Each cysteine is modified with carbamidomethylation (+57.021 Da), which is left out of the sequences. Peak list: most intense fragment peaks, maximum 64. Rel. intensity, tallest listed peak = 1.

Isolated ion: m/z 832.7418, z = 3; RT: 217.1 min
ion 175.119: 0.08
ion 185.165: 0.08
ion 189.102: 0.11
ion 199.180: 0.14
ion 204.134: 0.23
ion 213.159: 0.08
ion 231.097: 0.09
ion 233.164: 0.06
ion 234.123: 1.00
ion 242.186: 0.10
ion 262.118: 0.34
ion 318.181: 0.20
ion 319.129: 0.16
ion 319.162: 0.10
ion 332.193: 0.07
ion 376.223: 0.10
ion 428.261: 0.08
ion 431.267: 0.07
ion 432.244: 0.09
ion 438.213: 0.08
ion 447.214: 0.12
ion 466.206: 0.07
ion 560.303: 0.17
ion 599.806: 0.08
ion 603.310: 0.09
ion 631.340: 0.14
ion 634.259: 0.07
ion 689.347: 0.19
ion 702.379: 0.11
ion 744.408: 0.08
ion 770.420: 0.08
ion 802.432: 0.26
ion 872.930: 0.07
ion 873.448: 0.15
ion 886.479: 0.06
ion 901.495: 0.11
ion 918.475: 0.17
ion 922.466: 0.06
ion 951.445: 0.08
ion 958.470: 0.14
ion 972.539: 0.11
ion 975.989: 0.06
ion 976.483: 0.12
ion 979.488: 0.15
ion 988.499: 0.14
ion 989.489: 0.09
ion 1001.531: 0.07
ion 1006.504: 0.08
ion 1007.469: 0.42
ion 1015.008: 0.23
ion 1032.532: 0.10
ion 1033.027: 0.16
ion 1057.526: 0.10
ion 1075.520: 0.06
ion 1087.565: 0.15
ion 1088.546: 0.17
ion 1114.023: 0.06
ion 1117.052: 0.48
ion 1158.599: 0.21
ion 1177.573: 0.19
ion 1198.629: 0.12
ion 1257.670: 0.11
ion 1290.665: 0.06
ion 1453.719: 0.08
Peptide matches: not identified

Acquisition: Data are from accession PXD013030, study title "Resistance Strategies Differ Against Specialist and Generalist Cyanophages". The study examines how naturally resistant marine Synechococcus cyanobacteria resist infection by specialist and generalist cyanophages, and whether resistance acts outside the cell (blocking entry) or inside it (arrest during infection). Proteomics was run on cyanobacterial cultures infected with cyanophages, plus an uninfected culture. Sample conditions: organism: Synechococcus; treatment: cyanophage infection. Peptides were produced with trypsin as the protease. The spectra come from Q Exactive, and fragmentation was by HCD.